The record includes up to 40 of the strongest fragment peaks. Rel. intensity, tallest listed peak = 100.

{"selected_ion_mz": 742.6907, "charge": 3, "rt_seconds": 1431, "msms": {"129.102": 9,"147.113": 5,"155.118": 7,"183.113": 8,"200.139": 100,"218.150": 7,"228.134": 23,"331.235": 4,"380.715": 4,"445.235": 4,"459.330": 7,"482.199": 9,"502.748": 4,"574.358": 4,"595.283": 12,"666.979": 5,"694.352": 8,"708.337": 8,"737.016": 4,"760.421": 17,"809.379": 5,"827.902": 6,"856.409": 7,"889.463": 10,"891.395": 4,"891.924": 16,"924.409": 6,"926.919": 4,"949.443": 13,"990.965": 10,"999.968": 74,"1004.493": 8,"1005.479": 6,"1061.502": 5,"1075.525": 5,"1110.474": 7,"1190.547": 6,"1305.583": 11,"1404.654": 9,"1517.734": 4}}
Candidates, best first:
* NITDAGHLVDDADEGEDKIAK	0.99
Modified residues: none
Monoisotopic mass: 2225.0448 Da
Precursor error: +2.5 ppm
Share of listed intensity explained: 81%
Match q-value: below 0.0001
Taxon: Cellulophaga lytica
Identified fragments: [(147.113, "y1+"), (218.150, "y2+"), (331.235, "y3+"), (459.330, "y4+"), (574.358, "y5+"), (760.421, "y7+"), (380.715, "y7++"), (889.463, "y8+"), (445.235, "y8++"), (1004.493, "y9+"), (502.748, "y9++"), (1075.525, "y10+"), (1190.547, "y11+"), (1305.583, "y12+"), (1404.654, "y13+"), (1517.734, "y14+"), (827.902, "y15++"), (856.409, "y16++"), (891.924, "y17++"), (949.443, "y18++"), (999.968, "y19++"), (666.979, "y19+++"), (228.134, "b2+"), (129.102, "y1-H2O+"), (990.965, "y19-H2O++"), (200.139, "a2+"), (737.016, "precursor-NH3+++")]

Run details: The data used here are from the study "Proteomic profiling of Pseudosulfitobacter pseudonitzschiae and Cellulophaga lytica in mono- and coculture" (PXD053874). Organisms in this study: Cellulophaga lytica and Pseudosulfitobacter pseudonitzschiae. Experimental condition: material: cells from agar colonies; medium: RMAR agar (1.2% agar). Protease for the digest: trypsin. The spectra come from Orbitrap Exploris 480, and fragmentation was by HCD.